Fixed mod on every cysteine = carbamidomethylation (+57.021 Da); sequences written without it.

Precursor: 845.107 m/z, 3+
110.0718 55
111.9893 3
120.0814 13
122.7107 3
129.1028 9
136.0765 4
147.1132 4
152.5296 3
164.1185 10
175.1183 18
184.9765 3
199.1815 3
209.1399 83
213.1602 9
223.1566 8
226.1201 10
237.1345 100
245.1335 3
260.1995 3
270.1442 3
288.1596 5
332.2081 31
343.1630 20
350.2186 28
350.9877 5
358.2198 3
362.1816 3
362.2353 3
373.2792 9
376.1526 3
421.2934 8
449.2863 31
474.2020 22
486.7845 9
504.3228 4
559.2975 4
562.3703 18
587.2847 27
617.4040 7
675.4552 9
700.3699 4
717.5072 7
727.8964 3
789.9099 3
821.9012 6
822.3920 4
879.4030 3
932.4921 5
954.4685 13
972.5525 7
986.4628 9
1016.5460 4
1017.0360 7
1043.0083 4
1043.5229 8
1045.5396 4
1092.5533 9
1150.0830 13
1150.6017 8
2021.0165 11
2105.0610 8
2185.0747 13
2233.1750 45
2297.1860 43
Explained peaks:
ion	m/z
y1 +R	175.12
y9	972.55
y9^2	486.78
y15^2	821.90
y16^2 +D	879.40
y18^2 +LT	986.46
y19^2 +I	1043.01
y20^2 +V	1092.55
y21 +L	2297.19
b2 +HV	237.13
b3 +L	350.22
b4 +V	449.29
b5 +I	562.37
b6 +L	675.46
y19-CH4SO	2021.02
y21-CH4SO	2233.18
b3-H2O	332.21
a2	209.14
a4	421.29
internal VL	213.16
immonium H	110.07
immonium Y	136.08
Possible peptides:
1. HVLVILTDM[+15.9949]SSYADALREVSAAR [0.90]
Chemical formula: C109H181N31O36S; Calculated monoisotopic mass: 2532.3006 Da; Intensity explained: 65%; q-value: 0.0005

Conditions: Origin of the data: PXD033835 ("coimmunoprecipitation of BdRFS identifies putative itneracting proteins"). The biological source of the sample is Brachypodium distachyon. Sample details: material: leaf; health: healthy; extract: co-immunoprecipitation eluate, in-gel trypsin digest. Peptides were generated by digestion with trypsin. The experiment used Q Exactive HF as its mass spectrometer. These are deconvoluted peaks, so an ion of higher charge, the precursor included, can appear at its 1+ m/z.